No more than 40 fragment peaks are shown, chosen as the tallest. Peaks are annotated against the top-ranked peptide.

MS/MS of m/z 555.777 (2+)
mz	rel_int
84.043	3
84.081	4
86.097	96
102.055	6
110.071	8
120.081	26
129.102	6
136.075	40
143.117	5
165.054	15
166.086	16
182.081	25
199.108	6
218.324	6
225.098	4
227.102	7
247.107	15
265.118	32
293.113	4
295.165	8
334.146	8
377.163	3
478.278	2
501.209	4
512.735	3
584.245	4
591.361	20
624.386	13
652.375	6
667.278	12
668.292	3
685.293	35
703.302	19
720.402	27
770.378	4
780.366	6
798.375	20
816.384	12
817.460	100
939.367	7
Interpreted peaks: y1 +Y at 182.081, y2 +L at 295.165, b2 +HS at 225.098, b4 +EF at 501.209, b6 +TT at 703.302, b7 +L at 816.384, b5-H2O at 584.245, b6-H2O at 685.293, b7-H2O at 798.375, imm E-H2O at 84.043, imm L/I at 86.097, imm E at 102.055, imm H at 110.071, imm F at 120.081, imm Y at 136.075
Possible identities:
* HSEFTTLLY (99%)
Modified residues: none; Formula: C52H75N11O16; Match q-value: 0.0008; Order not shown by the fragments: H1-S2, E3-F4

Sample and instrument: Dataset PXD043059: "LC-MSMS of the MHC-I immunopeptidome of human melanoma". Biological source: Homo sapiens. Recorded for this sample: extract: MHC class I immunoprecipitated peptides. Note that the peptides were measured with no protease digestion. Acquired on orbitrap.